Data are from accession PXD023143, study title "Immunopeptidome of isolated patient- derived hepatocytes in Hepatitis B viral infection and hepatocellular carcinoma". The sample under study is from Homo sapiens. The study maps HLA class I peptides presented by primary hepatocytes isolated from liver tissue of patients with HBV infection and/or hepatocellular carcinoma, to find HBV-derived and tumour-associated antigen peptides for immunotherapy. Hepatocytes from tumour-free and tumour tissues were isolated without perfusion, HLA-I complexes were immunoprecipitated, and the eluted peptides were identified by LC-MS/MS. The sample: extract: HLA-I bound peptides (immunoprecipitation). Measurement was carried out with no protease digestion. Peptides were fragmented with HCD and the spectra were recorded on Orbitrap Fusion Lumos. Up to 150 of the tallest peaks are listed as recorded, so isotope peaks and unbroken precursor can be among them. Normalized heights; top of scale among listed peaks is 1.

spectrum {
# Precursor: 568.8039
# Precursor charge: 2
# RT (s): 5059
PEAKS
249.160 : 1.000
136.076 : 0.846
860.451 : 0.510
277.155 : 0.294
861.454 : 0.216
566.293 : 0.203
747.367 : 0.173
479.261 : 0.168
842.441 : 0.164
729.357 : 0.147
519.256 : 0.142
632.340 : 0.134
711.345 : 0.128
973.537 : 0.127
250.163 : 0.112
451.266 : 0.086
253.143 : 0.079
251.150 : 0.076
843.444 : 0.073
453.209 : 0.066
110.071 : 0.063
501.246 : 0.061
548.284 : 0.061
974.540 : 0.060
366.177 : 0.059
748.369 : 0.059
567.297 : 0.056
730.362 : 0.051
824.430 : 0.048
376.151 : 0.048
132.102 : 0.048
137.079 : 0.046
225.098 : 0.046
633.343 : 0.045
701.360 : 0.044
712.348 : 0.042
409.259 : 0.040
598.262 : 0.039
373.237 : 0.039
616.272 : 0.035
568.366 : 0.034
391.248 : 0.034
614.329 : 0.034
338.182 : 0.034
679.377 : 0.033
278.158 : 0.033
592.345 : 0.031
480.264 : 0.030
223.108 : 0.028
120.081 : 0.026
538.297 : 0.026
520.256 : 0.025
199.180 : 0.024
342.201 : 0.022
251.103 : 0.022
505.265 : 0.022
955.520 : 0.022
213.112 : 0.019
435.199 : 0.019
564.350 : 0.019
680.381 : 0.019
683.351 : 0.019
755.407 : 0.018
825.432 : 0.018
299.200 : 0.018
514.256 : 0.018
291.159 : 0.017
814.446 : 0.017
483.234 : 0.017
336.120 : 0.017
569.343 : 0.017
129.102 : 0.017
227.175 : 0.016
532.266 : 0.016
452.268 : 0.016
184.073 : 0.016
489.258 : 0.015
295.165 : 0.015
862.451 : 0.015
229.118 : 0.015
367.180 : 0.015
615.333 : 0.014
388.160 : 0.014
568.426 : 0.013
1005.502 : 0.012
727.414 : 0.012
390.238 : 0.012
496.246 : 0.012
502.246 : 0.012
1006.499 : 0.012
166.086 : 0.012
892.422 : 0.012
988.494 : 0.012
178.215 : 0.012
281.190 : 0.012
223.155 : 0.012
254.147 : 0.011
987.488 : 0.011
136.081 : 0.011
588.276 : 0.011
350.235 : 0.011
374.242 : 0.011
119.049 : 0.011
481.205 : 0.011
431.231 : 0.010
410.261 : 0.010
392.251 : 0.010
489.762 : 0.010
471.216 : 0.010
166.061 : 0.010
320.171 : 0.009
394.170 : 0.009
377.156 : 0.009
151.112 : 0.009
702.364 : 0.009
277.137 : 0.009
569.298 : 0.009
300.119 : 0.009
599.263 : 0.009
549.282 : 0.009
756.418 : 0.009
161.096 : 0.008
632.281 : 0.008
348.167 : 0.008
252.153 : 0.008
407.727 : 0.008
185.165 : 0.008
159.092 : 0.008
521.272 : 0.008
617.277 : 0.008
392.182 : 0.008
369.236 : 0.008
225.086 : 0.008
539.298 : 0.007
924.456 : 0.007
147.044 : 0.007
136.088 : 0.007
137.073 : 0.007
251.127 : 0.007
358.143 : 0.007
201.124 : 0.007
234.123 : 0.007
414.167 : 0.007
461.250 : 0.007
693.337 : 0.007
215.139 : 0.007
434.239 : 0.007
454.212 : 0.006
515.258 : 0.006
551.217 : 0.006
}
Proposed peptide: YLLDLHSYL (confidence 99%)
Molecular formula: C55H81N11O15
Calculated mass: 1135.5914 Da
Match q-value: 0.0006
Protein match: E3 ubiquitin-protein ligase MARCHF6 (MARCHF6, O60337)
Protein positions: 562-570
Residues whose order the peaks leave open: none
Annotated peaks: 132.102 y1; 295.165 y2; 519.256 y4; 632.340 y5; 747.367 y6; 860.451 y7; 973.537 y8; 277.155 b2; 390.238 b3; 505.265 b4; 755.407 b6; 842.441 b7; 1005.502 b8; 501.246 y4-H2O; 251.127 y4-H2O^2+; 614.329 y5-H2O; 729.357 y6-H2O; 955.520 y8-H2O; 824.430 b7-H2O; 987.488 b8-H2O; 249.160 a2; 727.414 a6; 814.446 a7; 199.180 int. LL-CO; 201.124 int. LD-CO; 223.108 int. SY-CO; 223.155 int. LH-CO; 225.098 int. HS; 227.175 int. LL; 229.118 int. LD; 251.103 int. SY; 251.150 int. LH; 320.171 int. LHS-H2O; 338.182 int. LHS; 342.201 int. LLD; 366.177 int. DLH; 388.160 int. HSY; 453.209 int. DLHS; 479.261 int. LDLH; 110.071 immonium H; 136.076 immonium Y; 250.163 a2 M+1; 252.153 int. LH M+1; 278.158 b2 M+1; 367.180 int. DLH M+1; 454.212 int. DLHS M+1; 480.264 int. LDLH M+1; 502.246 y4-H2O M+1; 520.256 y4 M+1; 615.333 y5-H2O M+1; 633.343 y5 M+1; 730.362 y6-H2O M+1; 748.369 y6 M+1; 825.432 b7-H2O M+1; 843.444 b7 M+1; 861.454 y7 M+1; 862.451 y7 M+2; 974.540 y8 M+1; 988.494 b8-H2O M+1; 1006.499 b8 M+1